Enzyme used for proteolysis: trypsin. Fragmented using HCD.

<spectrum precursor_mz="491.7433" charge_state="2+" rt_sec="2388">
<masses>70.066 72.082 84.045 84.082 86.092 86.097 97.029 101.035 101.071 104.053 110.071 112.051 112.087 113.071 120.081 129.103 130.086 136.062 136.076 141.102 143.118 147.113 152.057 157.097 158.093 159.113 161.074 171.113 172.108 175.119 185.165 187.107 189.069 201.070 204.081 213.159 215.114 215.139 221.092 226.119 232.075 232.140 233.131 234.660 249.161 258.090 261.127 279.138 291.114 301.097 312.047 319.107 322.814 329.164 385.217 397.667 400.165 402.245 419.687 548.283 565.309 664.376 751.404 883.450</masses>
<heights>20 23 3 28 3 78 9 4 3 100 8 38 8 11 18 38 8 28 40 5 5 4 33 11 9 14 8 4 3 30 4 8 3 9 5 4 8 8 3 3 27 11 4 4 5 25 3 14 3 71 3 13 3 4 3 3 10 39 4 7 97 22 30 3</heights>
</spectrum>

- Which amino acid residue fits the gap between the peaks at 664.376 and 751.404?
  The peaks are 87.028 apart, matching serine (S) with residue mass 87.032.

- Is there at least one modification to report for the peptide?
  Yes. The peptide carries the following: carbamylation on the N-terminus.

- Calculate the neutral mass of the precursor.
  (m/z − 1.00728) × 2 = 981.472 Da.

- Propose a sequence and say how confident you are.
  (+43.01)-GMSVYGLGR (secure)

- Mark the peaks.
  104.053 = M immonium | 565.309 = y(5) | 86.097 = L/I immonium | 301.097 = b(3)-H2O | 136.076 = Y immonium | 402.245 = y(4) | 751.404 = y(7) | 175.119 = y(1) | 232.075 = b(2) | 72.082 = V immonium | 664.376 = y(6) | 159.113 = internal SV-CO | 319.107 = b(3) | 232.140 = y(2) | 400.165 = b(4)-H2O | 158.093 = y(1)-NH3 | 215.114 = y(2)-NH3 | 112.087 = R-NH3 immonium | 187.107 = internal SV | 548.283 = y(5)-NH3 | 143.118 = internal GL-CO | 204.081 = a(2) | 101.035 = b(1) | 171.113 = internal GL | 385.217 = y(4)-NH3 | 291.114 = a(3) | 221.092 = internal YG

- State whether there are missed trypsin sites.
  No missed cleavages.

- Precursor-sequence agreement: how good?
  The expected m/z is 491.7424, making the error +1.9 ppm.

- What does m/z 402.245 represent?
  mz=402.245; ion=y(4); description=the last 4 residues (GLGR), charge 1+

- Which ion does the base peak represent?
  The peak at m/z 104.053 is the ion M immonium, which here means the immonium ion of methionine.